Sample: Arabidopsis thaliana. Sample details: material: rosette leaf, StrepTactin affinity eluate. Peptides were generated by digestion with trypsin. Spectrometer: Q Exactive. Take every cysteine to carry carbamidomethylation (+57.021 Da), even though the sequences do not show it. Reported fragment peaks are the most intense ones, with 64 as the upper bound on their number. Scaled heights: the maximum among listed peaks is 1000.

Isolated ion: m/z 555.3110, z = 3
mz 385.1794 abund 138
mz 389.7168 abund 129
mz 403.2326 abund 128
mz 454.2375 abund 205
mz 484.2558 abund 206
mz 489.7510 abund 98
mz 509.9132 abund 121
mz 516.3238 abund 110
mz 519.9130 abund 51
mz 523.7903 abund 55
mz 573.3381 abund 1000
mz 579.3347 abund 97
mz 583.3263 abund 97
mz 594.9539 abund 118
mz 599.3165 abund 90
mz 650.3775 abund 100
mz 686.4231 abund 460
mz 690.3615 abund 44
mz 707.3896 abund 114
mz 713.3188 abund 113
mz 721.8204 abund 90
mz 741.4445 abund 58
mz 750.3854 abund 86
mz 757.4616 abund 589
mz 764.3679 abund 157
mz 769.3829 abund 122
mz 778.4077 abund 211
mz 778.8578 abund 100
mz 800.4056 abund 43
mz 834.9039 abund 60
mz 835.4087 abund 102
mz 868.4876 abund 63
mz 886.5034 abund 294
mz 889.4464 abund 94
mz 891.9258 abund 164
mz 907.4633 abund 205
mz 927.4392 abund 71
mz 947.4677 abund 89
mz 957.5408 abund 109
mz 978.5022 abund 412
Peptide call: KHALEQAEALGIDIR
Confidence in the match: confident
Modified residues: none | Molecular formula: C72H122N22O23 | Calculated monoisotopic mass: 1662.9053 Da | Error: +3.5 ppm | Bond coverage: 8 of 14 | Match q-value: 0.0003 | Precursor neutral mass: 1662.911 Da | Order not fixed by the main ion series: K1-E5, D13-R15
Fragment ions: b7^2 = 389.7168 | y3 = 403.2326 | b8^2 = 454.2375 | b9^2 = 489.7510 | y4 = 516.3238 | y5 = 573.3381 | b5 = 579.3347 | y11-17^2 = 599.3165 | y6 = 686.4231 | b6-17 = 690.3615 | b6 = 707.3896 | y7 = 757.4616 | y8-18 = 868.4876 | y8 = 886.5034 | b8-18 = 889.4464 | b8 = 907.4633 | y9 = 957.5408 | b9 = 978.5022